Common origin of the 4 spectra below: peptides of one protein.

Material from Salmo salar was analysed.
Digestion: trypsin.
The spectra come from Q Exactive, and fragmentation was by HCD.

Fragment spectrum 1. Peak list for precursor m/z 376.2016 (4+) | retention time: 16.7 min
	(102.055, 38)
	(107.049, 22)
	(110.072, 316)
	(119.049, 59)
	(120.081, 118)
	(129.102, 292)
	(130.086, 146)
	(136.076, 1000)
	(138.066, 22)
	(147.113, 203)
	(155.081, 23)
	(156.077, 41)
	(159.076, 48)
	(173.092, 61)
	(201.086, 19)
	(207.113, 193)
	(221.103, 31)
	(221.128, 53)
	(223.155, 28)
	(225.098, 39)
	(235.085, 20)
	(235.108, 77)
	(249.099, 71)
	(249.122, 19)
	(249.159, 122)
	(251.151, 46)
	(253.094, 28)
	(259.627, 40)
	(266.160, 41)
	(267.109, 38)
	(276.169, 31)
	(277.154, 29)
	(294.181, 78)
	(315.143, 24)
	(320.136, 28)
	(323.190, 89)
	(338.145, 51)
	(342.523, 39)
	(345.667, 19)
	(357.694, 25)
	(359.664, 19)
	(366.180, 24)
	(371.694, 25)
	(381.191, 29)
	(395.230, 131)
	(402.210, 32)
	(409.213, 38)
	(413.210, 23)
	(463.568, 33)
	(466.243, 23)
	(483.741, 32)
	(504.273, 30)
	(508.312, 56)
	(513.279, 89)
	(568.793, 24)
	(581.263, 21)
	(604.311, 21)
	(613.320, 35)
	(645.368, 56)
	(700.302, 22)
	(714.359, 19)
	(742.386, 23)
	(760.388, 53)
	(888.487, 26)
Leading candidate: LYAEHKDHITFK - very strong, 99%
Annotated peaks:
136.076,Y immonium
110.072,H immonium
129.102,y1-H2O
147.113,y1
207.113,int(YA-CO)
130.086,y1-NH3
395.230,y3
249.159,a2
120.081,F immonium
323.190,y5²⁺
513.279,y8²⁺
294.181,y2
235.108,int(YA)
249.099,int(EH-H2O)
173.092,int(AE-CO)
508.312,y4
645.368,y5
221.128,int(TF-CO)
760.388,y6
338.145,int(AEH)
251.151,int(HI)
266.160,int(HK)
225.098,int(DH-CO)
342.523,y8³⁺
267.109,int(EH)
102.055,E immonium
409.213,y10³⁺
613.320,y10²⁺
463.568,y11³⁺
276.169,y2-H2O
504.273,y8-H2O²⁺
277.154,b2
253.094,int(DH)
223.155,int(HI-CO)
320.136,int(AEH-H2O)
888.487,y7
371.694,b6²⁺
568.793,y9-H2O²⁺
742.386,b6
466.243,int(AEHK)
604.311,y10-H2O²⁺
201.086,int(AE)
249.122,int(TF)

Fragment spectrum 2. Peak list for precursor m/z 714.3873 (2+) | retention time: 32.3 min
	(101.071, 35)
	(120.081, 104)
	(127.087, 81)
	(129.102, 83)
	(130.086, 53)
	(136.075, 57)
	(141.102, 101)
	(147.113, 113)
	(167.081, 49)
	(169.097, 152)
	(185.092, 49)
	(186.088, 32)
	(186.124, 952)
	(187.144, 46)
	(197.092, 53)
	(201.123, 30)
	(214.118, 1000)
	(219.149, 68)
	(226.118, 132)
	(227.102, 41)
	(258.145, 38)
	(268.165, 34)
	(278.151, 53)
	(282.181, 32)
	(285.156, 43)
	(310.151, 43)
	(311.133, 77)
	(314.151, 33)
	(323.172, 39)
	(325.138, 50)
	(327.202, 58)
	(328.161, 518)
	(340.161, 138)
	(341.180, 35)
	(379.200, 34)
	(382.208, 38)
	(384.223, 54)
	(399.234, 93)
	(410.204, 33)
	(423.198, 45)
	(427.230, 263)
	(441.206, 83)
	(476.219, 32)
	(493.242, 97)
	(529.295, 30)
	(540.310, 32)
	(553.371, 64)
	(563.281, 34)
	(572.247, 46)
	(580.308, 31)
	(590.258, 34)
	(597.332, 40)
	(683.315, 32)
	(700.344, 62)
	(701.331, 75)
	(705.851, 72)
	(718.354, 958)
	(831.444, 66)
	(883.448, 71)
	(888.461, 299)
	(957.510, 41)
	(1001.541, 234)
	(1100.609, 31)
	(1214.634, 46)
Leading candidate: NVNVIGIPQNTMK - very strong, 99%
Annotated peaks:
214.118,b2
718.354,y6
186.124,a2
328.161,b3
888.461,y8
427.230,b4
1001.541,y9
340.161,int(PQN)
226.118,int(PQ)
147.113,y1
493.242,y4
399.234,a4
129.102,y1-H2O
441.206,int(PQNT)
311.133,b3-NH3
701.331,y6-NH3
831.444,y7
700.344,y6-H2O
327.202,int(NVI)
384.223,int(NVIG)
130.086,y1-NH3
278.151,y2
197.092,b2-NH3
572.247,int(PQNTM)
310.151,b3-H2O
597.332,b6
101.071,Q immonium
379.200,y3
268.165,int(GIP)
410.204,b4-NH3
540.310,b5
476.219,y4-NH3
580.308,b6-NH3
1100.609,y10

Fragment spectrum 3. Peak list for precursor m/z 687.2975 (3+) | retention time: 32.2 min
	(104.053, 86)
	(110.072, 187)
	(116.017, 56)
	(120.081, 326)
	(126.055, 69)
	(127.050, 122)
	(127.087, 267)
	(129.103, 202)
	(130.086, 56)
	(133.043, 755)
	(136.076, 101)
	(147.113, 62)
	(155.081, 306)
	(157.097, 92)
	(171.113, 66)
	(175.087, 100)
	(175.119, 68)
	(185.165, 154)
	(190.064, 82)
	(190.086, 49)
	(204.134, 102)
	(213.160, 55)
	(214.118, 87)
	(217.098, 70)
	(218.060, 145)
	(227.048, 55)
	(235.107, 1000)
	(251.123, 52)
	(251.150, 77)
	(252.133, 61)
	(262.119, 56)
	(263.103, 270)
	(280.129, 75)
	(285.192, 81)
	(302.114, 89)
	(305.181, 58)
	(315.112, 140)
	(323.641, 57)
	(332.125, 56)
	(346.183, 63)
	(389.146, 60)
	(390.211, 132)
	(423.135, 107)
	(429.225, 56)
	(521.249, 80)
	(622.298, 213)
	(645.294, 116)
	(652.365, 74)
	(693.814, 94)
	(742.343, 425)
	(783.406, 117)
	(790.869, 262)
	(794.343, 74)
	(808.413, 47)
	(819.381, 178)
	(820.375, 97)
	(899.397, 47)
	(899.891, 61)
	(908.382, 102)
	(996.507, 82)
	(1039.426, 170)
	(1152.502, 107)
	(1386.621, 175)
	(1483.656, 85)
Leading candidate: DFC(cam)GPPPHLMNGDTMGGTR - very strong, 99%
Annotated peaks:
235.107,a2
133.043,C(cam) immonium
742.343,y14²⁺
120.081,F immonium
155.081,int(GP)
263.103,b2
127.087,int(GP-CO)
790.869,y15²⁺
622.298,y6
110.072,H immonium
819.381,y16²⁺
1386.621,y13
1039.426,y10
218.060,int(C(cam)G)
315.112,int(C(cam)GP)
390.211,y4
645.294,y12²⁺
423.135,b3
1152.502,b10
908.382,b8
693.814,y13²⁺
104.053,M immonium
1483.656,y14
190.064,int(C(cam)G-CO)
521.249,y5
251.150,int(HL)
794.343,y8
175.119,y1
899.891,y17²⁺+i
252.133,int(GPP)
429.225,int(PPPH)
899.397,y17²⁺

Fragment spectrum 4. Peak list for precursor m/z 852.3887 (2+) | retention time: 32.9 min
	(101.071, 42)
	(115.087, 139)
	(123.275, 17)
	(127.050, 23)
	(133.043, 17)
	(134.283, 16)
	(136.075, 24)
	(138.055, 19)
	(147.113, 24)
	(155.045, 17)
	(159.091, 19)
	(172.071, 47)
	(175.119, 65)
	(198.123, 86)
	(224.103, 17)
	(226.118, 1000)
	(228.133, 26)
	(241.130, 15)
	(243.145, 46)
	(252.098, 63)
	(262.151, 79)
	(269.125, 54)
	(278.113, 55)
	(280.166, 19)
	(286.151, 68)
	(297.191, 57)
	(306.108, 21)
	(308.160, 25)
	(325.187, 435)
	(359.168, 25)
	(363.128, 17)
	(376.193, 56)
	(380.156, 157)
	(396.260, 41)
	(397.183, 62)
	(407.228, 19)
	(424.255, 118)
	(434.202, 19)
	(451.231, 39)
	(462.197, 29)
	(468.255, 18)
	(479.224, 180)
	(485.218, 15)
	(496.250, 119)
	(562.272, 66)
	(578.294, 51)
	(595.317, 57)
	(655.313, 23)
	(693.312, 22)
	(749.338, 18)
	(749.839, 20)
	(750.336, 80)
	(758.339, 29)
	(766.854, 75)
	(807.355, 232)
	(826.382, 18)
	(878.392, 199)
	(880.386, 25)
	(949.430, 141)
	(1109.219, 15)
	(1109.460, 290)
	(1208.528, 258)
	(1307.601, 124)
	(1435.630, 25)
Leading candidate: GNPQVVC(cam)AAGGMWNSR - very strong, 99%
Annotated peaks:
226.118,int(PQ)
325.187,int(PQV)
1109.460,y10
1208.528,y11
807.355,y7
878.392,y8
479.224,b5-NH3
380.156,b4-NH3
949.430,y9
1307.601,y12
496.250,b5
424.255,int(PQVV)
198.123,int(PQ-CO)
750.336,y6
262.151,y2
766.854,y14²⁺
562.272,y4
175.119,y1
252.098,b3-NH3
397.183,b4
595.317,b6
376.193,y3
269.125,b3
578.294,b6-NH3
172.071,b2
101.071,Q immonium
758.339,y14-NH3²⁺
228.133,int(QV)
359.168,y3-NH3
693.312,y5
159.091,W immonium
468.255,a5
826.382,b8
133.043,C(cam) immonium
155.045,b2-NH3
241.130,a3

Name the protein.
Complement factor H (cfhl5, A0ABM3CBB4).

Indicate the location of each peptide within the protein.
GNPQVVCAAGGMWNSR (204-219), NVNVIGIPQNTMK (236-248), DFCGPPPHLMNGDTMGGTR (290-308), LYAEHKDHITFK (375-386).

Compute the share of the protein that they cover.
The peptides cover 60 of the 415 residues, i.e. 14%.